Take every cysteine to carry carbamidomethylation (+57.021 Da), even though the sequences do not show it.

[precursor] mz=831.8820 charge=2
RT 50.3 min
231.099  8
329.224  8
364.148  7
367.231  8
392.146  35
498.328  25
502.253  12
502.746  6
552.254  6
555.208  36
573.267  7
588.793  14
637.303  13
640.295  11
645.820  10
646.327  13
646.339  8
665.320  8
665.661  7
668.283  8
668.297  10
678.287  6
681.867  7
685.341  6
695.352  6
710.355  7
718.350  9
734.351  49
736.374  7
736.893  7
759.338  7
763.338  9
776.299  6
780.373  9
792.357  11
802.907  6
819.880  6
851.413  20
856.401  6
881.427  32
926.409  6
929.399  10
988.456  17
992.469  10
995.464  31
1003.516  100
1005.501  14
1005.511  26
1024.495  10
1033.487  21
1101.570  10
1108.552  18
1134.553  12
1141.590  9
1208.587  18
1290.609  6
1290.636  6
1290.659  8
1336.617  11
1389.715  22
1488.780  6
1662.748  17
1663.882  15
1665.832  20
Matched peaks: 637.303 = y6, 734.351 = y7 +P, 881.427 = y8 +F, 995.464 = y9 +N, 1108.552 = y10 +I, 392.146 = b3 +N[Deamidated]EF, 555.208 = b4 +Y, 668.297 = b5 +I, 929.399 = b7 +NF, 364.148 = a3, 640.295 = a5, 1662.748 = p
Suggested sequence: N[Deamidated]EFYINFPSNTMGK (90%)
Formula: C75H107N17O24S; Monoisotopic mass: 1661.7396 Da; Mass error: +5.9 ppm; Intensity explained: 30%; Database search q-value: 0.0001; Protein: T9SS C-terminal target domain-containing protein (D1632_13320, A0A3M7L755); Position in protein: 797-810; Precursor neutral mass: 1661.749 Da

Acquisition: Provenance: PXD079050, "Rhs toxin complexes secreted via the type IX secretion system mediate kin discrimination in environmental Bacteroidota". The origin of the sample is Chryseobacterium nematophagum. Recorded for this sample: material: culture supernatant (secreted proteins); genotype: wild type; time: overnight culture; extract: TCA precipitation. Enzymatic digestion was performed using trypsin. Analysis was carried out on timsTOF HT.